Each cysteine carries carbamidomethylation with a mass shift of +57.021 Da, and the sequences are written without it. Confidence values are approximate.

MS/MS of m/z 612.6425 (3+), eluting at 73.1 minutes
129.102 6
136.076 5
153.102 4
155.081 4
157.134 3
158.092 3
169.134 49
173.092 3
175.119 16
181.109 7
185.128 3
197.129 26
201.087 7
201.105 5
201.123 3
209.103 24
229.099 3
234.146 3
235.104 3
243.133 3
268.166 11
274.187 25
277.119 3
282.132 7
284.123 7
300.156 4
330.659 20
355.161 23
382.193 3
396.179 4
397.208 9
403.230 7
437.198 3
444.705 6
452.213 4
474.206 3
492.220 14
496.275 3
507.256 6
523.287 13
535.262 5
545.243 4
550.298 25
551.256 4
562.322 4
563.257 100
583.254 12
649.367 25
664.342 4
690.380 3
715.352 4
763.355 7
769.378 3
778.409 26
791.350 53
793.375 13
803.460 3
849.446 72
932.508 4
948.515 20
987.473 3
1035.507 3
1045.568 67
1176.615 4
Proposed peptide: HAPGEAPMPVAEVFEVR (prob. 0.99)
Chemical formula: C82H126N22O24S | Share of listed intensity explained: 89% | Backbone bonds with an ion: 13 of 16 | Source protein: SnoaL-like domain-containing protein (MXAN_2409, Q1D9P4) | Position in protein: 92-108 | Species: Myxococcus xanthus | Neutral mass: 1834.906 Da
Explained peaks:
129.102 6 ?
136.076 5 ?
153.102 4 ?
155.081 4 int(PG)
157.134 3 ?
158.092 3 y1-NH3
169.134 49 int(PV-CO)
173.092 3 int(EA-CO)
175.119 16 y1
181.109 7 a2
185.128 3 ?
197.129 26 int(PV)
201.087 7 int(EA)
201.105 5 int(PM-CO)
201.123 3 ?
209.103 24 b2
229.099 3 int(PM)
234.146 3 ?
235.104 3 ?
243.133 3 ?
268.166 11 int(PVA)
274.187 25 y2
277.119 3 int(FE)
282.132 7 b6 2+
284.123 7 int(PGE)
300.156 4 int(VAE)
330.659 20 b7 2+
355.161 23 int(APGE)
382.193 3 ?
396.179 4 b8 2+
397.208 9 int(PVAE)
403.230 7 y3
437.198 3 ?
444.705 6 b9 2+
452.213 4 int(PGEAP)
474.206 3 b5-H2O
492.220 14 b5
496.275 3 int(PVAEV)
507.256 6 ?
523.287 13 y9 2+
535.262 5 a6
545.243 4 b6-H2O
550.298 25 y4
551.256 4 ?
562.322 4 ?
563.257 100 b6
583.254 12 int(PGEAPM)
649.367 25 y5
664.342 4 y12-NH3 2+
690.380 3 ?
715.352 4 ?
763.355 7 a8
769.378 3 ?
778.409 26 y6
791.350 53 b8
793.375 13 ?
803.460 3 ?
849.446 72 y7
932.508 4 ?
948.515 20 y8
987.473 3 b10
1035.507 3 ?
1045.568 67 y9
1176.615 4 y10

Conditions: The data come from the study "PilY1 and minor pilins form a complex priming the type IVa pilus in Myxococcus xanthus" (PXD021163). Species: Myxococcus xanthus DK 1622. Sample conditions: strain: DK1622 derivative. Enzyme: trypsin. Data were collected on Q Exactive.